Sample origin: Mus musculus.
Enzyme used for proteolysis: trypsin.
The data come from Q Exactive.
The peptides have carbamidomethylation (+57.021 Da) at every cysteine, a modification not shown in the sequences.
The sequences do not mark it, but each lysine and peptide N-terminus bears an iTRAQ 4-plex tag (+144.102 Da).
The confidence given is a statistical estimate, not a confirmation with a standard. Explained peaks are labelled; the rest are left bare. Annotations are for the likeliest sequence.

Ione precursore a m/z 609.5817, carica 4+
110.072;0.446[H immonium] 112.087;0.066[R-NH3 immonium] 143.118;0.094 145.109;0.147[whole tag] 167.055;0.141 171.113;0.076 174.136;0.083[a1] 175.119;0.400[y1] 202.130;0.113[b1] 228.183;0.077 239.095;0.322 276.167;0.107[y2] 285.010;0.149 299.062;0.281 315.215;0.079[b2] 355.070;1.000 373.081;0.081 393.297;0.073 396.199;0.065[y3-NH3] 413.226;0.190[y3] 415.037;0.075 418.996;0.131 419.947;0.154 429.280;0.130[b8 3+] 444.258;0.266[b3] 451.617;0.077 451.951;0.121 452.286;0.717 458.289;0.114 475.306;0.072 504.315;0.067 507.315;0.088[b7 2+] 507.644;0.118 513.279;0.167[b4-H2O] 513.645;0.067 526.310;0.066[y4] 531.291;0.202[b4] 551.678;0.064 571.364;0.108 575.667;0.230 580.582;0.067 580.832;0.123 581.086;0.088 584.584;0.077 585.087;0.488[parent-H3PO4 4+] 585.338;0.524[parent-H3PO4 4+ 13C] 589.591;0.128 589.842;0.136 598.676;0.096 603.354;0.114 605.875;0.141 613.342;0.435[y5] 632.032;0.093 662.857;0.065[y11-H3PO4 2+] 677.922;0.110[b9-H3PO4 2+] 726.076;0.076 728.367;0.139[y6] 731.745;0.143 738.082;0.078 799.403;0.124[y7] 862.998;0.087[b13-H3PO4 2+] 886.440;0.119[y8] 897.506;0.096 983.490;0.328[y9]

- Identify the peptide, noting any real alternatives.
    GLESPLKKS(+79.97)PSADSIHTR [98%]